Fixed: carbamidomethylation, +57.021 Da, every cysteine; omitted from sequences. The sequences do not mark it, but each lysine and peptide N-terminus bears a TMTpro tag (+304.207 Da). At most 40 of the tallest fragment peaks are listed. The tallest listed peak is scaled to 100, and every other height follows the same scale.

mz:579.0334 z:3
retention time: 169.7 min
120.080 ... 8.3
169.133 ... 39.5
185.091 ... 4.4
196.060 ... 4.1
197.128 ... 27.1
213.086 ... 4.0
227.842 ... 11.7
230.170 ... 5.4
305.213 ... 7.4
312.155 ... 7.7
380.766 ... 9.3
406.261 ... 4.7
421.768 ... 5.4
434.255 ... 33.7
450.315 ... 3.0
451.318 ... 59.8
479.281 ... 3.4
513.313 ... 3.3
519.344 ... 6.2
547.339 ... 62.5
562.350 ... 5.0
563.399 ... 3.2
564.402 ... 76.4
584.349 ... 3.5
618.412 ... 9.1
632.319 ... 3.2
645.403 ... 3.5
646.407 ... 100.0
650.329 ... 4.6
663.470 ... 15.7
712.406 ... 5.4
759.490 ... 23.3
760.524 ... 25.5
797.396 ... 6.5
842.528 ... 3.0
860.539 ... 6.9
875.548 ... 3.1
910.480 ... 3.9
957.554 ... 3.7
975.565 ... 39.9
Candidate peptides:
* ELVITDPVIK (firm)
Mods: only the fixed ones
Molecular formula: C68[13C]14H141N13[15N]4O22
Error: -0.3 ppm
Protein's organism: Homo sapiens
Measured neutral mass: 1734.078 Da
Order not shown by the fragments: none
Peak labels: 451.318: y1+, 564.402: y2+, 663.470: y3+, 760.524: y4+, 380.766: y4++, 875.548: y5+, 434.255: b1+, 547.339: b2+, 646.407: b3+, 759.490: b4+, 860.539: b5+, 975.565: b6+, 842.528: b5-H2O+, 957.554: b6-H2O+, 406.261: a1+, 519.344: a2+, 618.412: a3+, 169.133: internal-PV-CO, 185.091: internal-DP-CO, 197.128: internal-PV, 213.086: internal-DP, 312.155: internal-DPV, 305.213: tag ion

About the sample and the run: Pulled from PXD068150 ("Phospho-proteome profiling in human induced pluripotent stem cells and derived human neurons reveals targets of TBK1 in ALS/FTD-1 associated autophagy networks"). Source organism: Homo sapiens. Conditions of this sample: method: TMTpro 18-plex, Orbitrap HCD MS2. Enzyme used for proteolysis: trypsin. Fragmentation method: HCD.